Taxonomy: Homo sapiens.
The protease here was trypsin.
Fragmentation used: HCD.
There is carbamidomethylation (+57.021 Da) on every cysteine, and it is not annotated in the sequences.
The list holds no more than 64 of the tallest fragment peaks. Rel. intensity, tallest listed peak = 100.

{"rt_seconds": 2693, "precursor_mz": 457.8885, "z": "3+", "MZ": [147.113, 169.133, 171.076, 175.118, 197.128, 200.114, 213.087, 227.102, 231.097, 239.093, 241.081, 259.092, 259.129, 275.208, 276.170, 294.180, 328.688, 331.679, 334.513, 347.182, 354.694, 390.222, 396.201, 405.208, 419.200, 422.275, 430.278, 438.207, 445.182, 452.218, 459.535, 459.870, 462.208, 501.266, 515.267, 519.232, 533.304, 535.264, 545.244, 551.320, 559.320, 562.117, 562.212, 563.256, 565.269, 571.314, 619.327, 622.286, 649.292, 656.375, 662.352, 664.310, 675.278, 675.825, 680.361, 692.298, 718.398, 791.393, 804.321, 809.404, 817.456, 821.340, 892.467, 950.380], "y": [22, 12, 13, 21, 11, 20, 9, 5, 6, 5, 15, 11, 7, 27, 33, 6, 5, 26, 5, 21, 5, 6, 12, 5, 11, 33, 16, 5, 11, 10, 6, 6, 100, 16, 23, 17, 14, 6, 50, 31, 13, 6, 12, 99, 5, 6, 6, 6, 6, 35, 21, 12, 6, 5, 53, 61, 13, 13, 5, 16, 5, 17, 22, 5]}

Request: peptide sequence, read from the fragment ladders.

In neutral form, the 3+ precursor at m/z 457.8885 has a mass of 1370.644 Da.

y ladder as read from the C-terminus, with water plus a proton (19.018) as the base:
y1 147.113: +128.095 = K
y2 275.208: +128.095 = K
y3 422.275: +147.067 = F
y4 551.320: +129.045 = E
y5 680.361: +129.041 = E
y6 809.404: +129.043 = E
The gap from the last y ion to the whole peptide (MH+) is 562.25, which corresponds to residues not identified by this step

For the b series, read from the N-terminus and start from a proton (1.007):
b 200.114: +199.107 = possibly A + Q (order not shown)
b 347.182: +147.068 = F
b 462.208: +115.026 = D
b 563.256: +101.048 = T
b 692.298: +129.042 = E
b 821.340: +129.042 = E
b 950.380: +129.040 = E
How far from the last b ion to MH+ minus water? 403.26 = residues not identified by this step

Together the steps give {199.107}FDTEEEFKK, with each open stretch written as its mass.

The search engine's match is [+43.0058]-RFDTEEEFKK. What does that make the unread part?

199.107 = [+43.0058]-R (calculated 199.107)
The peptide's calculated mass is 1370.647 Da.

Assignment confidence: 99%
Peak assignments: 147.113 is y1 | 275.208 is y2 | 422.275 is y3 | 551.320 is y4 | 680.361 is y5 | 809.404 is y6 | 405.208 is y6 2+ | 200.114 is b1 | 347.182 is b2 | 462.208 is b3 | 563.256 is b4 | 692.298 is b5 | 821.340 is b6 | 950.380 is b7 | 533.304 is y4-H2O | 662.352 is y5-H2O | 331.679 is y5-H2O 2+ | 791.393 is y6-H2O | 396.201 is y6-H2O 2+ | 445.182 is b3-NH3 | 545.244 is b4-H2O | 675.278 is b5-NH3 | 804.321 is b6-NH3 | 535.264 is a4 | 452.218 is precursor-NH3 3+ | 213.087 is TE-H2O internal | 231.097 is TE internal | 241.081 is EE-H2O internal | 259.092 is EE internal | 276.170 is FK internal